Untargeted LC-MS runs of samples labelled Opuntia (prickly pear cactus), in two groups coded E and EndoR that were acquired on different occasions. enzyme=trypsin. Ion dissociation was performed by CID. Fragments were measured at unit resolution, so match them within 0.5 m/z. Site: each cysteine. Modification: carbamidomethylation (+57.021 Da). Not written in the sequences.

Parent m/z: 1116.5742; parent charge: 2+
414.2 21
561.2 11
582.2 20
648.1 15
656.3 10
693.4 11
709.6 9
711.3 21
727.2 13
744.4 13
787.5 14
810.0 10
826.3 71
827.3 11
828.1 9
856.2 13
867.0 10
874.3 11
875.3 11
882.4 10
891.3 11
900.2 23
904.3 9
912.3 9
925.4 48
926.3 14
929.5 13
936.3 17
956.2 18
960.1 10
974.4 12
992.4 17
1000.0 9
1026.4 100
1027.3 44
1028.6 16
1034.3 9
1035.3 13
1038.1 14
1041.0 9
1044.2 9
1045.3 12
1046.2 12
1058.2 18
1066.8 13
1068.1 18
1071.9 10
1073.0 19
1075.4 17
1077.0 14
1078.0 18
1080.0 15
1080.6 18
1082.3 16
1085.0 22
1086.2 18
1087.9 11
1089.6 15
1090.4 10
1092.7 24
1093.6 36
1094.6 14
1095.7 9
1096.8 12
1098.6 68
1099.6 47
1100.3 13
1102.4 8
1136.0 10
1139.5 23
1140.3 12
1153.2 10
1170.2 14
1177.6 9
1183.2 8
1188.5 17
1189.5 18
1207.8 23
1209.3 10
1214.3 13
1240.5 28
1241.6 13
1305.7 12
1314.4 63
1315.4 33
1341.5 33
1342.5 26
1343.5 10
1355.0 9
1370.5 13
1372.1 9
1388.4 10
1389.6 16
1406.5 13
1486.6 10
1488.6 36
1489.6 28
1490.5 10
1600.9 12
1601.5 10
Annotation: y4+ = 414.2, y6+ = 582.2, y7+ = 711.3, y8+ = 826.3, y9+ = 925.4, y10+ = 1026.4, y11+ = 1139.5, y12+ = 1240.5, y13+ = 1341.5, y14+ = 1488.6, b7+ = 744.4, b8+ = 891.3, b9+ = 992.4, b13+ = 1406.5, b7-NH3+ = 727.2, b8-NH3+ = 874.3, b9-H2O+ = 974.4, b10-H2O+ = 1075.4, b11-H2O+ = 1188.5, b11-NH3+ = 1189.5, b13-NH3+ = 1389.6, y8+ iso1 = 827.3, y9+ iso1 = 926.3, y10+ iso1 = 1027.3, y11+ iso1 = 1140.3, y12+ iso1 = 1241.6, y13+ iso1 = 1342.5, y14+ iso1 = 1489.6
Match: VDTNSNLFTTITVDEPAPGLK
Match confidence: secure, 99%
Chemical formula: C98H158N24O35
Precursor error: +0.8 ppm
Share of listed intensity explained: 39%
Backbone bonds with an ion: 10 of 20
Measured neutral mass: 2231.134 Da
Stretches of unproven order: V1-L7, P16-A17, P18-K21